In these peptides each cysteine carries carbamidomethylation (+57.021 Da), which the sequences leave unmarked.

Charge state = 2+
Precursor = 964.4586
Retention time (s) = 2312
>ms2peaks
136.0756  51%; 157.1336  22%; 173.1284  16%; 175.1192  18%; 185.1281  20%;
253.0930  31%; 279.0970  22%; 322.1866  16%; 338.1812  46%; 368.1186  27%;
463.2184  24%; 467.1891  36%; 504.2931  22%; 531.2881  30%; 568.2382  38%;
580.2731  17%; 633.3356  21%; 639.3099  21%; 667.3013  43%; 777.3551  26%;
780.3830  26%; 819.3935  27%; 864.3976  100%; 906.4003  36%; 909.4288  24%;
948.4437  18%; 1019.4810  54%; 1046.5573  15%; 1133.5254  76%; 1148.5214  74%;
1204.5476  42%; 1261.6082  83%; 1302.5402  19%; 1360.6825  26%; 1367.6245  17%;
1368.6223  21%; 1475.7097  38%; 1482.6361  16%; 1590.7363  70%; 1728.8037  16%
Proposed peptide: TVHDDVLELEMDELNR
Confidence: high, 99%
Other contenders: none in contention
PTMs: none | Error: +1.7 ppm | Share of listed intensity explained: 64% | Backbone bonds with an ion: 11 of 15 | Source protein: DNA-dependent protein kinase catalytic subunit (PRKDC, P78527) | Measured neutral mass: 1926.903 Da
Annotation: 864.3976 = y14(2+), 1261.6082 = y10, 1148.5214 = y9, 1590.7363 = y13, 1019.4810 = y8, 338.1812 = b3, 667.3013 = b6, 1475.7097 = y12, 568.2382 = b5, 906.4003 = y7, 467.1891 = VHDD internal, 253.0930 = HD internal, 531.2881 = y4, 368.1186 = HDD internal, 777.3551 = y6, 1360.6825 = y11, 780.3830 = b7, 909.4288 = b8, 639.3099 = a6, 175.1192 = y1, 173.1284 = a2

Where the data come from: Sample: Homo sapiens. Sample conditions: run type: fraction series; strain: Hep3B; material: cells; health: hepatocellular carcinoma; method: Q Exactive, data-dependent LC-MS/MS; fraction: fraction 20. Fragmentation used: HCD.